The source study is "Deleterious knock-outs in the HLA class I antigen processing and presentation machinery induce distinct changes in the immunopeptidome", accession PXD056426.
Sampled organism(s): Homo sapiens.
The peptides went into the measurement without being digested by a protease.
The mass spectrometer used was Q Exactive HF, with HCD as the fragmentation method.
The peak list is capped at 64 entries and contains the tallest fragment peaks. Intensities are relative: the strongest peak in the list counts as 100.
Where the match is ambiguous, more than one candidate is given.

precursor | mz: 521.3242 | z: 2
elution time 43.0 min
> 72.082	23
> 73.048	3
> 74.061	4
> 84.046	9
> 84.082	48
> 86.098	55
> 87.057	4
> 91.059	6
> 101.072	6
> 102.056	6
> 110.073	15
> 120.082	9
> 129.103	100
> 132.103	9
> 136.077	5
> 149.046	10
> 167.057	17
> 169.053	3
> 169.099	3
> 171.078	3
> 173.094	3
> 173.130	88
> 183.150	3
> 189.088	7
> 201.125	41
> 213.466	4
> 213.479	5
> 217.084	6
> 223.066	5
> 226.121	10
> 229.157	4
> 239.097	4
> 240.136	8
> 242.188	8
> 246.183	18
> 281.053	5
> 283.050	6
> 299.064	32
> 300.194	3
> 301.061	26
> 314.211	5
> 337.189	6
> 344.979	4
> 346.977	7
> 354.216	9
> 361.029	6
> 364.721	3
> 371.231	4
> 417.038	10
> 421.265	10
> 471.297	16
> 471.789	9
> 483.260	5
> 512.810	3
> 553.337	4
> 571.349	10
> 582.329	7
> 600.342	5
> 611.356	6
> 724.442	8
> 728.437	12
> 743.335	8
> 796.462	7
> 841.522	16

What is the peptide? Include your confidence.
SLLKEPQKV - 99%

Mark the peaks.
246.183 is y2 | 471.297 is y4 | 600.342 is y5 | 728.437 is y6 | 364.721 is y6^2 | 841.522 is y7 | 421.265 is y7^2 | 201.125 is b2 | 314.211 is b3 | 571.349 is b5 | 796.462 is b7 | 229.157 is y2-NH3 | 582.329 is y5-H2O | 553.337 is b5-H2O | 173.130 is a2 | 512.810 is precursor-NH3^2 | 226.121 is internal PQ | 242.188 is internal LK | 354.216 is internal PQK | 371.231 is internal LKE | 483.260 is internal KEPQ | 72.082 is imm V | 84.046 is imm E-H2O | 84.082 is imm K-NH3 | 86.098 is imm L/I | 101.072 is imm Q | 102.056 is imm E

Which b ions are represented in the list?
b2, b3, b5 and b7.

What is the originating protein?
Neurochondrin (NCDN, Q9UBB6), residues 354 to 362.

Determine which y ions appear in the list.
y2, y4, y5, y6 and y7.

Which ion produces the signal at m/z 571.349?
Assignment for m/z 571.349: b5, i.e. the first 5 residues (SLLKE), charge 1+.